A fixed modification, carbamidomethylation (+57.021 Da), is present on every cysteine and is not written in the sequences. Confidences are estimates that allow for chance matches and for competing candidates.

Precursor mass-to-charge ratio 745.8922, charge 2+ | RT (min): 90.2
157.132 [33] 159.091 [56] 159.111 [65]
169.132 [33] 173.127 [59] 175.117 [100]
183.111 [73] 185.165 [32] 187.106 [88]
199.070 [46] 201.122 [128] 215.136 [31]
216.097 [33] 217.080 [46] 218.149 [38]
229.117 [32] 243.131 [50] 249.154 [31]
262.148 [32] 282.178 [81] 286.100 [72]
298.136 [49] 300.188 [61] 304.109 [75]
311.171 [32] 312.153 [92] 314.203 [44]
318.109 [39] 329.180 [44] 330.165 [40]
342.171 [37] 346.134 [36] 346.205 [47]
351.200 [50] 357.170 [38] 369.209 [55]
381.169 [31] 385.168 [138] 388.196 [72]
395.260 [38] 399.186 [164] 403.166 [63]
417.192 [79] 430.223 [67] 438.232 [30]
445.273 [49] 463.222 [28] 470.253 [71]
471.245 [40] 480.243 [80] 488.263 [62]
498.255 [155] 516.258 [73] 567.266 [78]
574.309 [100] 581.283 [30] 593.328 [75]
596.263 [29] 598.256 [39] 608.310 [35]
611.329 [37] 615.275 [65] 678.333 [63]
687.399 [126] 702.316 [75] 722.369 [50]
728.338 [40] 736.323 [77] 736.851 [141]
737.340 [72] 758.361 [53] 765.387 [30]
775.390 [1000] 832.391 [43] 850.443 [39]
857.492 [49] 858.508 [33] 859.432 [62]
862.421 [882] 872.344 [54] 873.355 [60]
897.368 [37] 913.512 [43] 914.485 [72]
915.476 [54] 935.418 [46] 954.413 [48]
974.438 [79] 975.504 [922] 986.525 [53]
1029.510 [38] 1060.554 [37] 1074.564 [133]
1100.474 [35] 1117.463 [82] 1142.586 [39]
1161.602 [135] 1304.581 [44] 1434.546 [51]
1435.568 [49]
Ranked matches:
1. LSESVLSPPCFVR (confidence 90%)
Modifications: only the fixed ones
Bond coverage: 9 of 12
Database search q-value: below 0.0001
Stretches of unproven order: L1-S2, C10-V12
Fragment ions: int SV-28 at 159.111 | a2 at 173.127 | y1 at 175.117 | b2-18 at 183.111 | int SV at 187.106 | int SE-18 at 199.070 | b2 at 201.122 | int SE at 217.080 | int SVL-18 at 282.178 | int SVL at 300.188 | b3-18 at 312.153 | b3 at 330.165 | y6^2+ at 388.196 | b4-18 at 399.186 | b4 at 417.192 | y8^2+ at 488.263 | b5-18 at 498.255 | b5 at 516.258 | y4 at 581.283 | b6-18 at 611.329 | y5 at 678.333 | y6-17 at 758.361 | y6 at 775.390 | y7 at 862.421 | y8 at 975.504 | y9 at 1074.564 | y10 at 1161.602

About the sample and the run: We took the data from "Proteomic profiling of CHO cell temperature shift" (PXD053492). Sample species: Cricetulus griseus. Cells were lysed in RIPA buffer with sonication, then digested with trypsin by semi-automated SP3. Peptides were separated by nano C18 reversed-phase LC with a 150 min gradient and analysed by Orbitrap DDA (top 20 HCD) in positive mode. The digestion used trypsin. These are HCD spectra acquired on Orbitrap Eclipse.